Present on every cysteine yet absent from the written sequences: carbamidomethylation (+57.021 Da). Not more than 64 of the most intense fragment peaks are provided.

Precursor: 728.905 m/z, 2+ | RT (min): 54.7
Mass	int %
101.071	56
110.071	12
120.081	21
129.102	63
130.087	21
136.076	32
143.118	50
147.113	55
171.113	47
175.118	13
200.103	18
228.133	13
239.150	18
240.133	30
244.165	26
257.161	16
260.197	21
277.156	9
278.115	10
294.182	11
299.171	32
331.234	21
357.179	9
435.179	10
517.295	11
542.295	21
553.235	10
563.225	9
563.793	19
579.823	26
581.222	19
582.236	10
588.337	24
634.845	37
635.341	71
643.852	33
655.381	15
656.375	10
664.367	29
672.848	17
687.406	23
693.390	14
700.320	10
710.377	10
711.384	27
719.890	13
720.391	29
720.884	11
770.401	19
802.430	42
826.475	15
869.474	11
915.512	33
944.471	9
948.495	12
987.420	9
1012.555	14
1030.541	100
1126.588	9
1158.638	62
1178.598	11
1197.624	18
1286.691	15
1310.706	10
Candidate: AVQKDIDVAADALK (confidence 99%)
Modifications: none; Chemical formula: C63H109N17O22; Share of listed intensity explained: 71%; Backbone bonds with an ion: 12 of 13; Species: Bacteroides intestinalis; Observed mass: 1455.795 Da; Residues the ladder does not order: A10-D11
Fragment annotation: imm(Q) at 101.071 | y1-H2O at 129.102 | y1-NH3 at 130.087 | a2 at 143.118 | y1 at 147.113 | b2 at 171.113 | internal-VQ at 228.133 | internal-QK at 257.161 | y2 at 260.197 | b3 at 299.171 | y3 at 331.234 | internal-DVAA at 357.179 | y5 at 517.295 | b5 at 542.295 | b11²⁺ at 563.793 | y11²⁺ at 579.823 | y6 at 588.337 | y12-H2O²⁺ at 634.845 | y12-NH3²⁺ at 635.341 | y12²⁺ at 643.852 | b6 at 655.381 | y7 at 687.406 | y13²⁺ at 693.390 | precursor-H2O²⁺ at 719.890 | precursor-NH3²⁺ at 720.391 | b7 at 770.401 | y8 at 802.430 | b8 at 869.474 | y9 at 915.512 | y10 at 1030.541 | b11 at 1126.588 | y11 at 1158.638 | b12 at 1197.624 | y12 at 1286.691 | b13 at 1310.706

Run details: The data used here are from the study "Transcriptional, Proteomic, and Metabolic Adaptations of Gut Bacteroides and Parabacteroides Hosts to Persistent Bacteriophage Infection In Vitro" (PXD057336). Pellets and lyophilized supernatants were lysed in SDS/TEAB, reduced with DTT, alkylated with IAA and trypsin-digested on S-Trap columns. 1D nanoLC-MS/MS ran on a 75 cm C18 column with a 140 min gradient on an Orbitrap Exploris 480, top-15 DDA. Proteins were digested with trypsin. Spectra were acquired by HCD fragmentation; the instrument was Orbitrap Exploris 480.